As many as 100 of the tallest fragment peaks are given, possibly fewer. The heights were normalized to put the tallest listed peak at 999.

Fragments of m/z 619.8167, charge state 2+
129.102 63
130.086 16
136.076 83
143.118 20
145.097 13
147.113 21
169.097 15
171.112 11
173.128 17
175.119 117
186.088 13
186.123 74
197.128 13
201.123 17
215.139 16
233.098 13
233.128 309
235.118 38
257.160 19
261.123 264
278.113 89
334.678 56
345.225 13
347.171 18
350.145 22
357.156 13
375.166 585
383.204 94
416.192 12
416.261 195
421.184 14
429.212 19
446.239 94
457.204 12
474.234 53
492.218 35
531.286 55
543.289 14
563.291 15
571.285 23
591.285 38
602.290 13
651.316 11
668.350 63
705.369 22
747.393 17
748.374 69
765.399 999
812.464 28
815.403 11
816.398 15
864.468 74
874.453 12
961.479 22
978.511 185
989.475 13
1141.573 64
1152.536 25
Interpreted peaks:
| m/z | ion |
|---|---|
| 175.119 | y1 |
| 345.225 | y3 |
| 416.261 | y4 |
| 531.286 | y5 |
| 668.350 | y6 |
| 334.678 | y6++ |
| 765.399 | y7 |
| 383.204 | y7++ |
| 864.468 | y8 |
| 978.511 | y9 |
| 1141.573 | y10 |
| 261.123 | b2 |
| 375.166 | b3 |
| 474.234 | b4 |
| 571.285 | b5 |
| 257.160 | y2-NH3 |
| 651.316 | y6-NH3 |
| 747.393 | y7-H2O |
| 748.374 | y7-NH3 |
| 961.479 | y9-NH3 |
| 357.156 | b3-H2O |
| 457.204 | b4-NH3 |
| 233.128 | a2 |
| 347.171 | a3 |
| 446.239 | a4 |
| 543.289 | a5 |
| 143.118 | int(AV-CO) |
| 171.112 | int(AV) |
| 197.128 | int(VP) |
| 235.118 | int(PH) |
| 278.113 | int(YN) |
| 350.145 | int(PHD) |
| 421.184 | int(PHDA) |
| 492.218 | int(PHDAA) |
| 591.285 | int(PHDAAV) |
| 136.076 | imm. Y |
Plausible peptides:
1. PYNVPHDAAVR [99%]
Molecular formula: C55H83N17O16 | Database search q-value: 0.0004 | Protein match: Xaa-Pro aminopeptidase (pepP, Q1LRA8) | Residues: 317-327 | Organism: Cupriavidus metallidurans | Measured neutral mass: 1237.619 Da | Termini: one end was not made by the enzyme | Residues the ladder does not order: A9-V10

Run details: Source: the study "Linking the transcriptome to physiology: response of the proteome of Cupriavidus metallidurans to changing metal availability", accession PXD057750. Sample organism: Cupriavidus metallidurans CH34. Sample conditions: medium: Tris-buffered mineral salt medium with sodium gluconate. Digestion of the proteins employed trypsin. Instrument: Orbitrap Exploris 480 (fragmentation by HCD).